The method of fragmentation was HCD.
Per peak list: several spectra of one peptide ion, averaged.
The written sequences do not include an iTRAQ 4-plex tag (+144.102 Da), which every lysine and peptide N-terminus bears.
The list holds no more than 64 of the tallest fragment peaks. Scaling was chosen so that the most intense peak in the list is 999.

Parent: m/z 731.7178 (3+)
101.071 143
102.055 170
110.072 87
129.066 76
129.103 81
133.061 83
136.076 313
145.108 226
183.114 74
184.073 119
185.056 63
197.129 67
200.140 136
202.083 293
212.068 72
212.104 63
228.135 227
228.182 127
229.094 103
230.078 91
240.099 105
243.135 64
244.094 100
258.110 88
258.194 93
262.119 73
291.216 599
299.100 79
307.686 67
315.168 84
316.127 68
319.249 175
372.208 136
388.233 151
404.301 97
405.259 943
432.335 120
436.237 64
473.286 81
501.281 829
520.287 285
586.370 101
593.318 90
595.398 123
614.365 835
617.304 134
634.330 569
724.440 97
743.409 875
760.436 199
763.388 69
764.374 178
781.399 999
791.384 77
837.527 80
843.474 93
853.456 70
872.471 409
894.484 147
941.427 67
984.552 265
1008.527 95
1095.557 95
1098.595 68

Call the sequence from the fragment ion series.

Precursor at m/z 731.7178 and 3+, hence neutral mass 2192.132 Da.

y-ion ladder, read starting at the C-terminus, from H2O plus a proton (19.018):
y1 291.216: +272.198 = K(+144.10)
y2 405.259: +114.043 = N
y3 520.287: +115.028 = D
y4 634.330: +114.043 = N
y5 781.399: +147.069 = F
y6 894.484: +113.085 = L/I
y7 1008.527: +114.043 = N
y8 1095.557: +87.030 = S
Gap between the last y ion and the whole peptide (MH+): 1097.58 = a stretch that the mass alone does not identify

b ladder as read from the N-terminus, with a proton (1.007) as the base:
b1 258.194: +257.187 = L/I with the terminal +144.10
b3 501.281: +243.087 = a gap that could be D + Q, or E + N, or G + W
b4 614.365: +113.084 = L/I
b5 743.409: +129.044 = E
b7 984.552: +241.143 = a gap that could be L/I + Q
b8 1098.595: +114.043 = N

These singly charged ions give only part of the sequence: L[243.087 Da]LE[241.143 Da]NSNLFNDNK. Mass does not tell L from I, so L stands for either.

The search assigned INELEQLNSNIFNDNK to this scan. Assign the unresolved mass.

NE weighs 243.086, for the gap of 243.087.
QL weighs 241.143, for the gap of 241.143.
The peptide's calculated mass is 2192.132 Da.

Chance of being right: 99%
Fragment ions: 781.399 y5; 405.259 y2; 743.409 b5; 614.365 b4; 501.281 b3; 291.216 y1; 634.330 y4; 202.083 NS internal; 520.287 y3; 984.552 b7; 228.135 LN internal; 145.108 intact tag; 764.374 y5-NH3; 102.055 immonium E; 388.233 y2-NH3; 894.484 y6; 101.071 immonium Q; 200.140 LN-CO internal; 617.304 y4-NH3; 184.073 NS-H2O internal; 240.099 EQ-H2O internal; 586.370 a4; 244.094 NE internal; 1008.527 y7; 1095.557 y8; 258.194 b1; 230.078 ND internal; 258.110 EQ internal; 315.168 LNS internal; 473.286 a3; 262.119 FN internal; 853.456 b6-H2O; 763.388 y5-H2O; 1098.595 b8; 316.127 NSN internal; 243.135 EL internal